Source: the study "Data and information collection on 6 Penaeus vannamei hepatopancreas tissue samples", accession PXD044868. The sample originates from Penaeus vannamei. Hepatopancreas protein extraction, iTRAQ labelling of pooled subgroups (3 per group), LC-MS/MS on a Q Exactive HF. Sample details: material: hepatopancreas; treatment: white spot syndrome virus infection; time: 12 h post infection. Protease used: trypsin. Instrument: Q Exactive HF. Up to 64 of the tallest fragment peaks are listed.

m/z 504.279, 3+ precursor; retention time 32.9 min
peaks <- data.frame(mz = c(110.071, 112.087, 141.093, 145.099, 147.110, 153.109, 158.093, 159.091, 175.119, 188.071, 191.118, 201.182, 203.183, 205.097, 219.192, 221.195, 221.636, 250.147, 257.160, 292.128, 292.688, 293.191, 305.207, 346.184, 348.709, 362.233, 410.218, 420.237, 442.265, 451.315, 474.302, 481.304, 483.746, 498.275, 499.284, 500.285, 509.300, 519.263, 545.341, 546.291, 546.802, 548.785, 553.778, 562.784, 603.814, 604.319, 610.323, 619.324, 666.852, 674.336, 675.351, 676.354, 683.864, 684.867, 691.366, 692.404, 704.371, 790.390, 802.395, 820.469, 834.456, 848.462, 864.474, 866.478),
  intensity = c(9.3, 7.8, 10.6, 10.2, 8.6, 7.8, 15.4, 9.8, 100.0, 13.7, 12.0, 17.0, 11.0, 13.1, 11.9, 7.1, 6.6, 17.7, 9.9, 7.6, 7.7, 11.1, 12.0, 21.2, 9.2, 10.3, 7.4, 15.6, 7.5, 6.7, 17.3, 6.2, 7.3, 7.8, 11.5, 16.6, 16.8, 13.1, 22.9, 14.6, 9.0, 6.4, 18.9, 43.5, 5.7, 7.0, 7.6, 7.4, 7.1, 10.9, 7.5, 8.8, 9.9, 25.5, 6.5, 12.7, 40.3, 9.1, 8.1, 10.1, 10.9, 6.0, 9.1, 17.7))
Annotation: y(1) 175.119, y(4) 474.302, y(5) 545.341, y(6) 692.404, y(7) 820.469, y(9)^2+ 546.291, b(1) 420.237, b(3) 691.366, b(3)^2+ 346.184, b(4)^2+ 410.218, b(5)^2+ 483.746, b(6)^2+ 519.263, b(7)^2+ 562.784, b(8)^2+ 619.324, y(1)-NH3 158.093, y(2)-NH3 257.160, b(3)-NH3 674.336, b(4)-NH3 802.395, b(7)-H2O^2+ 553.778, b(8)-H2O^2+ 610.323, precursor-H2O^3+ 498.275, R-NH3 immonium 112.087
Peptide call: [iTRAQ8plex]-DRDQFASLVR, 99%
Modifications: an iTRAQ 8-plex tag on the N-terminus
Monoisotopic mass: 1509.8206 Da
Matched intensity: 45%
Bonds covered: 8 of 9
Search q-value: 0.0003
Stretches of unproven order: R2-D3